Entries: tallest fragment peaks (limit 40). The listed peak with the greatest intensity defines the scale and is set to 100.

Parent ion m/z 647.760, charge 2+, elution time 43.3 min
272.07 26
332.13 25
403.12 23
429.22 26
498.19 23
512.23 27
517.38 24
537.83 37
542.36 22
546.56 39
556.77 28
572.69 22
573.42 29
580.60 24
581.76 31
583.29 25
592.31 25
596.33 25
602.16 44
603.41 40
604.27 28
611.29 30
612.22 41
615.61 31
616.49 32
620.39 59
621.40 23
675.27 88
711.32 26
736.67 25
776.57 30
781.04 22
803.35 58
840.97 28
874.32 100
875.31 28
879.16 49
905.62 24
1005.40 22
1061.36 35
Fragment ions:
512.23 → y4
675.27 → y5 +Y
803.35 → y6 +Q
874.32 → y7 +A
1005.40 → y8 +M
1061.36 → b9
272.07 → b3-H2O
403.12 → b4-H2O
875.31 → y7 13C
Best candidate: DSSMAQYM(ox)MSK
Match probability: 0.60
Other candidates: DSSMAQYMM(ox)SK (confidence 0.35)
Measured neutral mass: 1293.505 Da

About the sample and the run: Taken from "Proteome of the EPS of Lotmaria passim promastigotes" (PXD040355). Peptides were produced with trypsin as the protease. Instrument: LTQ Orbitrap Velos, CID. Fragments were measured at unit resolution, so match them within 0.5 m/z.